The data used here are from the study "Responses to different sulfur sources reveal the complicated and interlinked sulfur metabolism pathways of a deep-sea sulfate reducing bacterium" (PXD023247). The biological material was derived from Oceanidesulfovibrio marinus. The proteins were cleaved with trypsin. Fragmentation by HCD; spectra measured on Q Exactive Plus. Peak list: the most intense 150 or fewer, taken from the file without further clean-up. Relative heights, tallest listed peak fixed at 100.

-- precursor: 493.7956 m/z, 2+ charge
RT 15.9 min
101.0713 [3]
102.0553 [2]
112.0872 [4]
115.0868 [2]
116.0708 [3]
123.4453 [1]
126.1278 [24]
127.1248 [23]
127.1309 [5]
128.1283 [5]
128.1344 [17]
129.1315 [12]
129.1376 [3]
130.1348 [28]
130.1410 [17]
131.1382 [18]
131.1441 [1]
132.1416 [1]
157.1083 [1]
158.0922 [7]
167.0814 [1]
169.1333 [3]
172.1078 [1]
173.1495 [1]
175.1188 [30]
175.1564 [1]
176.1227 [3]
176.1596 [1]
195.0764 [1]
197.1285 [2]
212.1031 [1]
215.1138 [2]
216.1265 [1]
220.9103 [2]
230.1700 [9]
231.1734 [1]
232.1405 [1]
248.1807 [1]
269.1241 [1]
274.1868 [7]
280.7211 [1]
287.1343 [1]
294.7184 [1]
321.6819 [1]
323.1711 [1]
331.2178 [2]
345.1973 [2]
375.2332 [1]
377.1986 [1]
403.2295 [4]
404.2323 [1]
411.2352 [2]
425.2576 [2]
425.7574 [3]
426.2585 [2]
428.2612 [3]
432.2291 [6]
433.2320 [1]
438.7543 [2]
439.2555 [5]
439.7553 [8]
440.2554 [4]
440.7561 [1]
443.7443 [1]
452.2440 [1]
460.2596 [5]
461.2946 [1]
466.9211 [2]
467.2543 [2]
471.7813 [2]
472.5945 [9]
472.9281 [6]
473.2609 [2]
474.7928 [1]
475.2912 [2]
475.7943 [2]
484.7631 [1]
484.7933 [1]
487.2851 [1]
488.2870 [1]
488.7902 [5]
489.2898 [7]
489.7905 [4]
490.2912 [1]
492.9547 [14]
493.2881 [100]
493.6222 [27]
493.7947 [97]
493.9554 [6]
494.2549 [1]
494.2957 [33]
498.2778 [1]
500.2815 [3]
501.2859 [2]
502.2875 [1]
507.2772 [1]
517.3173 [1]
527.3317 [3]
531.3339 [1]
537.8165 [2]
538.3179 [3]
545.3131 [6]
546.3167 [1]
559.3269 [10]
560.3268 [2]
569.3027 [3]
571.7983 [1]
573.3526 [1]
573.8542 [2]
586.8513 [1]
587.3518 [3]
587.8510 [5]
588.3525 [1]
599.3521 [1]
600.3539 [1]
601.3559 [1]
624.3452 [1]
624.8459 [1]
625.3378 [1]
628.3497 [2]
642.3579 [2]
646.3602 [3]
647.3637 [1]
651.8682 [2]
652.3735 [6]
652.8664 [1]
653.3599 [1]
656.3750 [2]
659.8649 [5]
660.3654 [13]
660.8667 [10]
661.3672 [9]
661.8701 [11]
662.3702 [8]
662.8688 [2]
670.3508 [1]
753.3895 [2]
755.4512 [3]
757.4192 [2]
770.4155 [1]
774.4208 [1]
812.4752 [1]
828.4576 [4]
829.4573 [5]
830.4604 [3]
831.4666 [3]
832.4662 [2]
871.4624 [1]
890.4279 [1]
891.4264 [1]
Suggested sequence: (+229.16)-TEVPVGR
Estimated probability: 99%
Elemental formula: C40[13C]4H76N11[15N]O13
Calculated mass: 985.5759 Da
Share of listed intensity explained: 47%
Cleavages seen: 6 of 6
Observed mass: 985.577 Da
Residues whose order the peaks leave open: none
Assigned peaks: 102.0553 Imm-E, 112.0872 Imm-R-NH3, 126.1278 tag reporter, 127.1248 tag reporter, 127.1309 tag reporter, 128.1283 tag reporter, 128.1344 tag reporter, 129.1315 tag reporter, 129.1376 tag reporter, 130.1348 tag reporter, 130.1410 tag reporter, 131.1382 tag reporter, 131.1441 tag reporter, 132.1416 tag reporter isotope, 157.1083 y1-H2O, 158.0922 y1-NH3, 175.1188 y1, 176.1227 y1 isotope, 215.1138 y2-NH3, 230.1700 whole tag, 231.1734 whole tag isotope, 232.1405 y2, 331.2178 b1, 411.2352 y4-NH3, 428.2612 y4, 460.2596 b2, 484.7933 parent-H2O 2+, 493.7947 parent 2+, 494.2957 parent 2+ isotope, 527.3317 y5, 531.3339 a3, 559.3269 b3, 560.3268 b3 isotope, 656.3750 b4, 755.4512 b5, 812.4752 b6